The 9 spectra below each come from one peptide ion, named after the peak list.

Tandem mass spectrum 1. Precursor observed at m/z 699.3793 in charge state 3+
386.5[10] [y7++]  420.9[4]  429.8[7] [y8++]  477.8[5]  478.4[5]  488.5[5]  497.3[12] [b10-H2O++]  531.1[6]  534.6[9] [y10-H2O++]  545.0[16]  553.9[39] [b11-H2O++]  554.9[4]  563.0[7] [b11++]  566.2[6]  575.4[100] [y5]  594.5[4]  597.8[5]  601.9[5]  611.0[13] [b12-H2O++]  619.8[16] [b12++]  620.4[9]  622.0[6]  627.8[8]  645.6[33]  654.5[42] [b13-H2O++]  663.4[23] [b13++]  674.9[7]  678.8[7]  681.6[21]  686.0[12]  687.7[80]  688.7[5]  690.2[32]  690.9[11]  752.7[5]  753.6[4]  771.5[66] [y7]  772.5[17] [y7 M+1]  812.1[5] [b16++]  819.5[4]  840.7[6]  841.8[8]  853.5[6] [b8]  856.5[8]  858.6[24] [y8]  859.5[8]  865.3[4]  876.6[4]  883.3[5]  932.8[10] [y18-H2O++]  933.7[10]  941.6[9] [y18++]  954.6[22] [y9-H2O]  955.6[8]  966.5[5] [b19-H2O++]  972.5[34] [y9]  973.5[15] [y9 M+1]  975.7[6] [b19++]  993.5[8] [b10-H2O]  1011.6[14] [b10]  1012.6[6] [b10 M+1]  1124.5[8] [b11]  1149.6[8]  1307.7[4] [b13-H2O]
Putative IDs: {"LTIDHDGTGTLNSPVTITLK": "near certain"}
Modified residues: none; Formula: C91H154N24O32

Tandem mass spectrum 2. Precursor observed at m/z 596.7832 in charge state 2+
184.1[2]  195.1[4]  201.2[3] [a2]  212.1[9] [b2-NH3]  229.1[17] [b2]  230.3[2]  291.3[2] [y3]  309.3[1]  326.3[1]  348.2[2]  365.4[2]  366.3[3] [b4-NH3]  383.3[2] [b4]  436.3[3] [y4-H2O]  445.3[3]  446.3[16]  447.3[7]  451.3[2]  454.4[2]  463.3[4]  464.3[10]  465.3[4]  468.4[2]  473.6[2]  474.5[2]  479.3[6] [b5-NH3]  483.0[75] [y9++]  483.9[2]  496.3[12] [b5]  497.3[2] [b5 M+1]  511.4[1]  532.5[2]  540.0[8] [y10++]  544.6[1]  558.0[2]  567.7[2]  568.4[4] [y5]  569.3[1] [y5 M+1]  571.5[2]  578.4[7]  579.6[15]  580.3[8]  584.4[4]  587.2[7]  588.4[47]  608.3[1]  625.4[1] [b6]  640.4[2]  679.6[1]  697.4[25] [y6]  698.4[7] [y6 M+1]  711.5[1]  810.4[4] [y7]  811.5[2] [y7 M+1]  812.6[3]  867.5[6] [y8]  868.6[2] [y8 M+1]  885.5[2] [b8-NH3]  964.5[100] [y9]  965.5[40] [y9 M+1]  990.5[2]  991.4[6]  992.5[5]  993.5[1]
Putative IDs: {"NNPGIENYSGK": "near certain"}
Modified residues: none; Formula: C50H77N15O19

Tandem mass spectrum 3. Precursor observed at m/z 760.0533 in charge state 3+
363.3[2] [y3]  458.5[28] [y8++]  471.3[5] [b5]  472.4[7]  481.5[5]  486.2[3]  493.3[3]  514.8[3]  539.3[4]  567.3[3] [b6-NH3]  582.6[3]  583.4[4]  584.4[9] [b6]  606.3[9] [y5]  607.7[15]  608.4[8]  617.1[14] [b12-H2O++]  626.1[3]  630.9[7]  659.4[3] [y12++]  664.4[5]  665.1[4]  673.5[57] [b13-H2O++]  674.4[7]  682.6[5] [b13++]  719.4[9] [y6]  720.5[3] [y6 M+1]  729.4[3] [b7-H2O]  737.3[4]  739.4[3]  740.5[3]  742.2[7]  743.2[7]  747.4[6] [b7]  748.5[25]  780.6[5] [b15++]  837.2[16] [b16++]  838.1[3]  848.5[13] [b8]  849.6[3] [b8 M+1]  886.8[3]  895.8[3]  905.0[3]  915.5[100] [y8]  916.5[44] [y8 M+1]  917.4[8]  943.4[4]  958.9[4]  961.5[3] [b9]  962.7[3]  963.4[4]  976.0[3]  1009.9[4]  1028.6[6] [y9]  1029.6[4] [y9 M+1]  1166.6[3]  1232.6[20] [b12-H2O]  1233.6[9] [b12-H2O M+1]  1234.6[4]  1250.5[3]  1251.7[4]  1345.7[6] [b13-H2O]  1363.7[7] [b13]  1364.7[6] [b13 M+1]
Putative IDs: {"QGDAVIYTIDSSLPVINETDK": "near certain"}
Modified residues: none; Formula: C99H160N24O37

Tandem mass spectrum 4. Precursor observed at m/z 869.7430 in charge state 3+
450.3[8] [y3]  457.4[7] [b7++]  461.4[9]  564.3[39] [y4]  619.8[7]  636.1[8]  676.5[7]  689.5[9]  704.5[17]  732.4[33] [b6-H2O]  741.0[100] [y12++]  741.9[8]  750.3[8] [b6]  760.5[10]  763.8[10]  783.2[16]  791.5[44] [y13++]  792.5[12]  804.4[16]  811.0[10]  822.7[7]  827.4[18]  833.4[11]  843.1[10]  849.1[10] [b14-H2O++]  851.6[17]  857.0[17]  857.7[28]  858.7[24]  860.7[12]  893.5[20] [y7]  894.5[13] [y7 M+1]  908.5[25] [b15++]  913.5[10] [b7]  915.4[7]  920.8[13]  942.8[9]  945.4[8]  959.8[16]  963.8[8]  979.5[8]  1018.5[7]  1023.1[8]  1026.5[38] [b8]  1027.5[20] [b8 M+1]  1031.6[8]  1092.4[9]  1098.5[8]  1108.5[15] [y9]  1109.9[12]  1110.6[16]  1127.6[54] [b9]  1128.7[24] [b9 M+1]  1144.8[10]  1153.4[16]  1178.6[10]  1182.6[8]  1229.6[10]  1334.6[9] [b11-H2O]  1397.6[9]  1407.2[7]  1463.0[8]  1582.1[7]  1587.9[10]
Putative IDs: {"M[+15.9949]PDYINYITPQFSQTDINFQR": "near certain"}
Modified residues: oxidation on M1; Formula: C117H171N29O37S

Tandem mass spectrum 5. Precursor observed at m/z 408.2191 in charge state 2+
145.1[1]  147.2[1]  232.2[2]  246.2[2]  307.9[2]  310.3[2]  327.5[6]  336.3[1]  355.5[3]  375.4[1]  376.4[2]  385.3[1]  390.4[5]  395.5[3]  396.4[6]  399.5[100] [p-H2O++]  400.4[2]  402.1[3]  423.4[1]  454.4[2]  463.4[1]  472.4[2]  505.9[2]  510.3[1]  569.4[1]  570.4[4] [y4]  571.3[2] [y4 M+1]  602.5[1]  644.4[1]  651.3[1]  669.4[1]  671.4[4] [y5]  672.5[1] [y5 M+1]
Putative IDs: {"SGTFLYK": "very likely"}
Modified residues: none; Formula: C39H58N8O11

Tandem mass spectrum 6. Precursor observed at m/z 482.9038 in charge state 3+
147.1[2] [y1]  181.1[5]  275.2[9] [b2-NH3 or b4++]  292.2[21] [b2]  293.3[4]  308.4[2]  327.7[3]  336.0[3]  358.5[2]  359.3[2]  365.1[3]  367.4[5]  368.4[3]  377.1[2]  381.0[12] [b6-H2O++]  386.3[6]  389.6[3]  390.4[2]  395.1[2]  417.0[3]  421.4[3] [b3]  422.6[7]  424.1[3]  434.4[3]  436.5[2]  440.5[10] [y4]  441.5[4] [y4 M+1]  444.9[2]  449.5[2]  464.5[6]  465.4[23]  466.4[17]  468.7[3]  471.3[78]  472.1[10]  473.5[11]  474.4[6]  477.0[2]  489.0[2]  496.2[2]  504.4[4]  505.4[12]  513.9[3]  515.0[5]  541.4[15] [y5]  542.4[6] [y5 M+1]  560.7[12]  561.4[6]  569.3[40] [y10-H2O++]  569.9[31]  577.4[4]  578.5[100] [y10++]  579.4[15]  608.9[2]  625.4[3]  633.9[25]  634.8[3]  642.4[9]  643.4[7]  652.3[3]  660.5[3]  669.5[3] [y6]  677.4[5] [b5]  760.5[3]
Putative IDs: {"YQEQQTQTGVHK": "near certain"}
Modified residues: none; Formula: C61H95N19O22

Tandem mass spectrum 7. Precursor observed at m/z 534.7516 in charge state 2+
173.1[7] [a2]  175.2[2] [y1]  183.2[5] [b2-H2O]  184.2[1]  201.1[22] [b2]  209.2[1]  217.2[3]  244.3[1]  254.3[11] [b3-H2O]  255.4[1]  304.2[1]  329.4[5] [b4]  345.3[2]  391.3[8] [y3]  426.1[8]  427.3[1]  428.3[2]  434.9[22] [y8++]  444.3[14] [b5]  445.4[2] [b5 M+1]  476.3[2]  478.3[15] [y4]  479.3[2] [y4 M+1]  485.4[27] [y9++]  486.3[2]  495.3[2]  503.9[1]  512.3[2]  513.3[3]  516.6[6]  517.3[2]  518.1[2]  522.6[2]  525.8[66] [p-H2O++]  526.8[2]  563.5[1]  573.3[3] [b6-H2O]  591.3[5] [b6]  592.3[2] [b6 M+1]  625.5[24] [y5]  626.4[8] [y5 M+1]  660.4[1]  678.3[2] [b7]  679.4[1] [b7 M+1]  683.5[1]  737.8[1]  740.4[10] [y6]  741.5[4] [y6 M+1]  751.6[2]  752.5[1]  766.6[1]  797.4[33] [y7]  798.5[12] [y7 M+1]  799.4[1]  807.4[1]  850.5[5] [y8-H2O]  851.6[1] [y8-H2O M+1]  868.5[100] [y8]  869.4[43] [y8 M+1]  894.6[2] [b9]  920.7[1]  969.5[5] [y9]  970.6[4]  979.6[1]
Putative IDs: {"VTAGDFSSER": "near certain"}
Modified residues: none; Formula: C44H69N13O18

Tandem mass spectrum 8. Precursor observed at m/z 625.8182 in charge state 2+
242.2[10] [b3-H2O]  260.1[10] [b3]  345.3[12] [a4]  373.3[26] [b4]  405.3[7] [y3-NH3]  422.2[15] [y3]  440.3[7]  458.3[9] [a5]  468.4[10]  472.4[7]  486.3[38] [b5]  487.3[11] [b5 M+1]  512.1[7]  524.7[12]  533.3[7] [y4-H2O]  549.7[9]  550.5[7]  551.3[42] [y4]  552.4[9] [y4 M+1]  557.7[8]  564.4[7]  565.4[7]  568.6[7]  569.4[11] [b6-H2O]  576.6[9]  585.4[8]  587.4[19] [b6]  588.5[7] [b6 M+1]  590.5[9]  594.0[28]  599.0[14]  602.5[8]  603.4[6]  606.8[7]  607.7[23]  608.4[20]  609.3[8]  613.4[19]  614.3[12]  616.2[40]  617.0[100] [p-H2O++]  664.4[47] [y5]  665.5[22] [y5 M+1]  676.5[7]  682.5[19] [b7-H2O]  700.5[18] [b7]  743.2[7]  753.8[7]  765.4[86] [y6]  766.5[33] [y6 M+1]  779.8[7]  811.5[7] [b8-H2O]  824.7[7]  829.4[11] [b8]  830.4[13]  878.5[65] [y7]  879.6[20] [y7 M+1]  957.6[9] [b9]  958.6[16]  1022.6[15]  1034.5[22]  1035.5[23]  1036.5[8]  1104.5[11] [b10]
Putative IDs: {"DSGLLTLEQM[+15.9949]K": "near certain"}
Modified residues: oxidation on M10; Formula: C52H91N13O20S

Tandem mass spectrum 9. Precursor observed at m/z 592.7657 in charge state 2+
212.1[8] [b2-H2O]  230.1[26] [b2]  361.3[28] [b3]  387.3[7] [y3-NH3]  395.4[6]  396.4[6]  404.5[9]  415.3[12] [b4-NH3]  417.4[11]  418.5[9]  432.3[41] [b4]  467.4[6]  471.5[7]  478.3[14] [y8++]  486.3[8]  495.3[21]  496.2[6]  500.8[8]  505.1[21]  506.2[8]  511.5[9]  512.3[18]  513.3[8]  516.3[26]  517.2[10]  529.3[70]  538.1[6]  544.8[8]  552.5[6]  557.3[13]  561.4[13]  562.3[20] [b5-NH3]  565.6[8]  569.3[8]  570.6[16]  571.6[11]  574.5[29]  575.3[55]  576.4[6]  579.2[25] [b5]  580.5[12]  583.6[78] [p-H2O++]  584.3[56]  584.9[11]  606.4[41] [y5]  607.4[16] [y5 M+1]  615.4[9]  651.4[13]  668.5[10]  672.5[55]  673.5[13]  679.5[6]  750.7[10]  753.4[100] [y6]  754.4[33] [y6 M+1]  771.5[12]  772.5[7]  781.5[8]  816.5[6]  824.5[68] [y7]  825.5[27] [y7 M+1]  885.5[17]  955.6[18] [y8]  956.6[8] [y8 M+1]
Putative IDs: {"DNMAFTTEQK": "near certain"}
Modified residues: none; Formula: C49H77N13O19S

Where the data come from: Organisms in this study: Bathymodiolus thermophilus and Bathymodiolus azoricus. Experimental condition: material: gill tissue. The peptides result from digestion with trypsin. Fragment masses are of low resolution, good to about 0.5 m/z.